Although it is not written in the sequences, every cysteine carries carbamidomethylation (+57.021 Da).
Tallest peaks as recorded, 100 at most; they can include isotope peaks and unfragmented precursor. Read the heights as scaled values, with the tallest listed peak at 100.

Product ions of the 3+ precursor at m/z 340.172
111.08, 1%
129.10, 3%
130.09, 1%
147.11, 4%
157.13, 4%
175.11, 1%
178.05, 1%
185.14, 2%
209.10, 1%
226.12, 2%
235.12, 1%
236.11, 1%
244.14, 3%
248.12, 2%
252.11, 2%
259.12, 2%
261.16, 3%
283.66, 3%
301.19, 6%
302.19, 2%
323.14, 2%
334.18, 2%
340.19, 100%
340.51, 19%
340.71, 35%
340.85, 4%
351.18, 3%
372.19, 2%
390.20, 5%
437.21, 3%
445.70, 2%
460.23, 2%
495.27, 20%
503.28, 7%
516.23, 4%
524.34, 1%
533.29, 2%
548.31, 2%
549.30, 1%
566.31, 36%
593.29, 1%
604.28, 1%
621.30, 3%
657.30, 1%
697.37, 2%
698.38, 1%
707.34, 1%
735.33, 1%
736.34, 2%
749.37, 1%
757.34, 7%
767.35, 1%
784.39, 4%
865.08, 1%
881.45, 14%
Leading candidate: HPSGHLENK, firm, 99%
Mods: none; Chemical formula: C43H67N15O14; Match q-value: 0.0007; Order not fixed by the main ion series: G4-H5, E7-N8
Peak assignments:
m/z 881.45: y8
m/z 503.28: y4
m/z 390.20: y3
m/z 516.23: b5
m/z 784.39: y7
m/z 147.11: y1
m/z 621.30: internal PSGHLE
m/z 129.10: y1-H2O
m/z 437.21: internal GHLE
m/z 334.18: precursor-H2O^3
m/z 372.19: y3-H2O
m/z 697.37: y6
m/z 235.12: b2

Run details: Digestion was done with trypsin.